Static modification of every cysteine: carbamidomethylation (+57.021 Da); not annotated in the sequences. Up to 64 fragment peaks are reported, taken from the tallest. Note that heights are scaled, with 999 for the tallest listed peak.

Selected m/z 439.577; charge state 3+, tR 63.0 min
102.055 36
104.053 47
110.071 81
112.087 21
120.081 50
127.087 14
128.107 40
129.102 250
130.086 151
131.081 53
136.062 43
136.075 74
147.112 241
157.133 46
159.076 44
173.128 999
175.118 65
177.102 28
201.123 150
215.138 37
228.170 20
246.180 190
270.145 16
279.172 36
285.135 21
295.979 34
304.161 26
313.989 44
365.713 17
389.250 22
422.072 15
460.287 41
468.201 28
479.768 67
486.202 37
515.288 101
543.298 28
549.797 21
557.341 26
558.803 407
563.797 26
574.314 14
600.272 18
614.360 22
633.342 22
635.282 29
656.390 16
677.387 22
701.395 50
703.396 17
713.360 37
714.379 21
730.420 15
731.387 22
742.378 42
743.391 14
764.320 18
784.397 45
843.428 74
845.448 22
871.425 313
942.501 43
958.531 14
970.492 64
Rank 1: SLSAIDRAGAEVK
ID confidence: 99%
Runners-up: none close
Modified residues: none
Formula: C55H97N17O20
Theoretical neutral mass: 1315.7096 Da
Neutral mass: 1315.709 Da
Order taken from the database: S1-L2, A8-A10
Marked peaks: 102.055 [imm E]; 112.087 [imm R-NH3]; 129.102 [y1-H2O]; 130.086 [y1-NH3]; 131.081 [int. SA-CO]; 147.112 [y1]; 159.076 [int. SA]; 173.128 [a2]; 201.123 [b2]; 228.170 [y2-H2O]; 246.180 [y2]; 270.145 [b3-H2O]; 365.713 [y7^2]; 479.768 [y9^2]; 515.288 [y10^2]; 549.797 [y11-H2O^2]; 558.803 [y11^2]; 574.314 [y6]; 730.420 [y7]; 845.448 [y8]; 942.501 [b10]; 958.531 [y9]
Looks chimeric with: HFNSMSGPATLR, 3+, precursor 439.89. Ions: 175.118 [y1]; 285.135 [b2]; 389.250 [y3]; 460.287 [y4]; 557.341 [y5]; 614.360 [y6]; 701.395 [y7]

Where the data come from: Species in the dataset: Homo sapiens and Mus musculus. Proteins were digested with trypsin. For these measurements the instrument was Q Exactive.